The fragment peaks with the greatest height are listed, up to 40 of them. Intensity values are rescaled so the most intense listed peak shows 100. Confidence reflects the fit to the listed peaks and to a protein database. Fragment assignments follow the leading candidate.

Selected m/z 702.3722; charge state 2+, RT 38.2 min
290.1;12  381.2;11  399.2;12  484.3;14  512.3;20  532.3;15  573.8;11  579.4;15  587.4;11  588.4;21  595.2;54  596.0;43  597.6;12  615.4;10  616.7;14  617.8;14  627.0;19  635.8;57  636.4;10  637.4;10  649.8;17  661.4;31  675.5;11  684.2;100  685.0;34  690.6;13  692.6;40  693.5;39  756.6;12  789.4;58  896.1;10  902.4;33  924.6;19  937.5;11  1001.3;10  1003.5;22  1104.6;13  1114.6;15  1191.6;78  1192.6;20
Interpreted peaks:
290.1 → y2
484.3 → b5-H2O
532.3 → y4
587.4 → a6 or y10-H2O²⁺
615.4 → b6
635.8 → b11²⁺
661.4 → y5
789.4 → y6
902.4 → y7
1003.5 → y8
1104.6 → y9
1114.6 → b10
1191.6 → y10
1192.6 → y10+i
Sequence: IVSTTIQEEIRD [99%]
Modifications: none
Elemental formula: C59H102N16O23
Error: -0.4 ppm
Explained intensity: 40%
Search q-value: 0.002
Neutral mass: 1402.730 Da
Cleavage: one end was not made by the enzyme
Stretches of unproven order: I1-V2, E9-I10

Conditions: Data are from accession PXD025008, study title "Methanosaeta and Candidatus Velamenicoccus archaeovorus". Conditions of this sample: run type: fraction series; organism: Methanosaeta and Candidatus Velamenicoccus archaeovorus (enrichment culture); material: cells; medium: methanogenic medium with limonene as carbon source; extract: 10 000 S pellet (10kS cells); fraction: gel slice 10. Protease: trypsin. Instrument used: LTQ Orbitrap Velos. Fragmentation used: CID. Fragments were measured at unit resolution, so match them within 0.5 m/z.